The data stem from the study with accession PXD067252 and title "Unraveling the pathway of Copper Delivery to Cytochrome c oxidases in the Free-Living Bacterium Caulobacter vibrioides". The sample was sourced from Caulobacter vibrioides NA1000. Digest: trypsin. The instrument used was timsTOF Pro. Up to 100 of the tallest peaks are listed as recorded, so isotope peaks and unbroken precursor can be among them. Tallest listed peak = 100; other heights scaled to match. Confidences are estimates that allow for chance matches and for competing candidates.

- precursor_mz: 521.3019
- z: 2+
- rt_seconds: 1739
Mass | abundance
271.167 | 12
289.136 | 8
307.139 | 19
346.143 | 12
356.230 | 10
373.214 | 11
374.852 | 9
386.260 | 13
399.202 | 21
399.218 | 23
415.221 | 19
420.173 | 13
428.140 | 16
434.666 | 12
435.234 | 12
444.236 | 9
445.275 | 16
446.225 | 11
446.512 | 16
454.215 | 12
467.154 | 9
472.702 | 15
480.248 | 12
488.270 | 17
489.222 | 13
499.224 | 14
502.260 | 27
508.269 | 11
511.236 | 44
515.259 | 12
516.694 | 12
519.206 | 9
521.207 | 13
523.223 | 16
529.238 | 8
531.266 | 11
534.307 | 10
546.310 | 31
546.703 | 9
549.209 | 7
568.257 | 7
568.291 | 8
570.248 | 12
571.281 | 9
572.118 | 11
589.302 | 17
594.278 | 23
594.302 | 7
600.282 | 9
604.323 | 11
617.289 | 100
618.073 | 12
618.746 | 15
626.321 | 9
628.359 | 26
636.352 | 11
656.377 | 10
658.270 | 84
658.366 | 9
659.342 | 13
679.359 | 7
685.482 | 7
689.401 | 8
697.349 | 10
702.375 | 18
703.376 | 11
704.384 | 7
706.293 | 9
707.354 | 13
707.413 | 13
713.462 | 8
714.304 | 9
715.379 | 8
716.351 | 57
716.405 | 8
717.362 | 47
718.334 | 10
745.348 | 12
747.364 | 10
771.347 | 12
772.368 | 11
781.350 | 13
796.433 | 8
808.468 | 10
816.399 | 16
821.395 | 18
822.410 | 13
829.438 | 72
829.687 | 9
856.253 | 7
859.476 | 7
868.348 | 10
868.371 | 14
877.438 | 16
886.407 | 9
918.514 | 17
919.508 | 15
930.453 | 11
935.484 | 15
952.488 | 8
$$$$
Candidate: VLIVDEPTR [99%]
Mass error: +2.5 ppm | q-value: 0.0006 | Taxon: Caulobacter vibrioides | Neutral mass: 1040.589 Da
Ions assigned: {"373.21": "y3", "415.22": "y7^2+", "502.26": "y4", "617.29": "y5", "716.35": "y6", "829.44": "y7"}